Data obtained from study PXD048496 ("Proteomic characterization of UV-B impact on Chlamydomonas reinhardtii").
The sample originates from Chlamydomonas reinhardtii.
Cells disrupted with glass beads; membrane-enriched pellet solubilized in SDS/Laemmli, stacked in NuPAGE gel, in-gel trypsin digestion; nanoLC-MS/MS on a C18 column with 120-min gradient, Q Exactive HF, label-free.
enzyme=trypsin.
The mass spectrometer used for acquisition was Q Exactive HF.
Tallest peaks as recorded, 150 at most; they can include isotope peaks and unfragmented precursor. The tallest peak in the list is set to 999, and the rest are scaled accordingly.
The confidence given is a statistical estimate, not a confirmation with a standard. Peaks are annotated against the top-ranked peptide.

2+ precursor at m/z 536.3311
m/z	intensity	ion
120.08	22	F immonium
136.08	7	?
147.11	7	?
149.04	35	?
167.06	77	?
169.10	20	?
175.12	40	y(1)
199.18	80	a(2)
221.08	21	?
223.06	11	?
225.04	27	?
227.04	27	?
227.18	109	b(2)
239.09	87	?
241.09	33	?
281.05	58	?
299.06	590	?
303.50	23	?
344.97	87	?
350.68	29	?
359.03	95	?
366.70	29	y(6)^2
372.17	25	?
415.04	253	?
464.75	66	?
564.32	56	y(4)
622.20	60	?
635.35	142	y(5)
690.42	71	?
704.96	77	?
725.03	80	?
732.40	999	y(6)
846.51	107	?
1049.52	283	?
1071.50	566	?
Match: LLLPALFER
Confidence: confident
Also possible: none in contention
PTMs: none; Elemental formula: C52H86N12O12; Theoretical neutral mass: 1070.6488 Da; Mass error: -1.1 ppm; Share of listed intensity explained: 34%; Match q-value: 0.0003; Protein: BP28 C-terminal domain-containing protein (CHLRE_12g548000v5, A0A2K3D6D3); Species: Chlamydomonas reinhardtii; Order not shown by the fragments: L6-E8